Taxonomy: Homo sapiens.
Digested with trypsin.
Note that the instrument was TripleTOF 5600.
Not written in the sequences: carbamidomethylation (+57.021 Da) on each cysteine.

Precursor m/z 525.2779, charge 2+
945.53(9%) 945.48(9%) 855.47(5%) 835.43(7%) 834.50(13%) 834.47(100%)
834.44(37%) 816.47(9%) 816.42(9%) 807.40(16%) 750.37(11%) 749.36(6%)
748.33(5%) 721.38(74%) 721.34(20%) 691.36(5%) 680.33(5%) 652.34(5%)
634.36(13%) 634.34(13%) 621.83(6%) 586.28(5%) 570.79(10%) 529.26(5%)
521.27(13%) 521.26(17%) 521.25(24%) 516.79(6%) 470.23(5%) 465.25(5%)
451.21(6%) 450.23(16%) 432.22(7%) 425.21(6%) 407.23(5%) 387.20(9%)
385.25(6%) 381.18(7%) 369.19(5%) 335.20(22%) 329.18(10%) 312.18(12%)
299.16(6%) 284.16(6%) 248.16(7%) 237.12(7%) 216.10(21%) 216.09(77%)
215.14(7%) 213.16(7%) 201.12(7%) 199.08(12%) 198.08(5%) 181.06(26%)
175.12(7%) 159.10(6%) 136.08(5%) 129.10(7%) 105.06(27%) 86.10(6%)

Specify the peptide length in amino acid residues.
The peptide has 10 residues.

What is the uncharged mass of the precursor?
Neutral mass = 2 × (m/z − 1.00728) = 1048.541 Da.

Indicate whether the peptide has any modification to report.
No, nothing to report.

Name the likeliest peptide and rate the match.
1) SQLSLADSTK, 99%

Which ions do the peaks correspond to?
m/z 86.10: L/I immonium
m/z 199.08: b2-NH3
m/z 216.10: b2
m/z 248.16: y2
m/z 329.18: b3
m/z 335.20: y3
m/z 450.23: y4
m/z 521.26: y5
m/z 634.34: y6
m/z 721.38: y7
m/z 834.47: y8
m/z 945.48: y9-NH3

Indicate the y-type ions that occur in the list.
y2, y3, y4, y5, y6, y7 and y8.

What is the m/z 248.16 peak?
m/z 248.16 is y2: the last 2 residues (TK), charge 1+.